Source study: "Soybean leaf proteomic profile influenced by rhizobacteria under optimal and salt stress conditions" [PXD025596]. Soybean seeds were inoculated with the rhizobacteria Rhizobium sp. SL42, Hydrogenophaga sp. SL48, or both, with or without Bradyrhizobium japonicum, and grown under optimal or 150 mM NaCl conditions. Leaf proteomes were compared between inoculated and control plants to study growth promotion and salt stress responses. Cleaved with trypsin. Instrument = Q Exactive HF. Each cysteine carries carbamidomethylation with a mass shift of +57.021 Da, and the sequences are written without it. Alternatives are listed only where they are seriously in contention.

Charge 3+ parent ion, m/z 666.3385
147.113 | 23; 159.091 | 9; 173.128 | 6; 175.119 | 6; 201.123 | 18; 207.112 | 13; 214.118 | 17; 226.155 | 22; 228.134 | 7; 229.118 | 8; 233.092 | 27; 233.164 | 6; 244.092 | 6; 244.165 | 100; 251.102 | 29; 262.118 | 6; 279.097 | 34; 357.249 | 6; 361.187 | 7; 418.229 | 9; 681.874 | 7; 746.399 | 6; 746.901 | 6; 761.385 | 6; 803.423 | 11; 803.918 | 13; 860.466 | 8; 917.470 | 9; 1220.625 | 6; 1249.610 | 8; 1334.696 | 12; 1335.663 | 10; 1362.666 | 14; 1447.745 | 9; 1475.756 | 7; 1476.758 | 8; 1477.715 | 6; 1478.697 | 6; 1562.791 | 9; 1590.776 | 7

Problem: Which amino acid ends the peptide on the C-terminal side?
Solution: K = lysine.

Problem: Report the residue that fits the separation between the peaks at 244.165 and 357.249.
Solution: The gap comes to 113.084. The residue that fits is leucine or isoleucine (L/I), residue mass 113.084.

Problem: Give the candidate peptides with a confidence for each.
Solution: YDINEEELRPFFSLPK
Probability: 99%

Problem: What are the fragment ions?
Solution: y1 = 147.11; SL-28 internal = 173.13; SL internal = 201.12; y2-18 = 226.16; IN internal = 228.13; DI internal = 229.12; NE internal = 244.09; y2 = 244.17; a2 = 251.10; b2 = 279.10; y3 = 357.25; y11^2 = 681.87; y12^2 = 746.40; y12^2 isotope = 746.90; y13^2 = 803.42; y13^2 isotope = 803.92; y15^2 = 917.47

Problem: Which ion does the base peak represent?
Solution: m/z 244.165 represents y2, namely the last 2 residues (PK), charge 1+.

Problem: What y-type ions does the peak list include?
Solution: y1, y2, y3, y11, y12, y13 and y15.

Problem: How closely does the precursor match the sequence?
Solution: Calculation gives m/z 666.3387, hence an error of -0.3 ppm.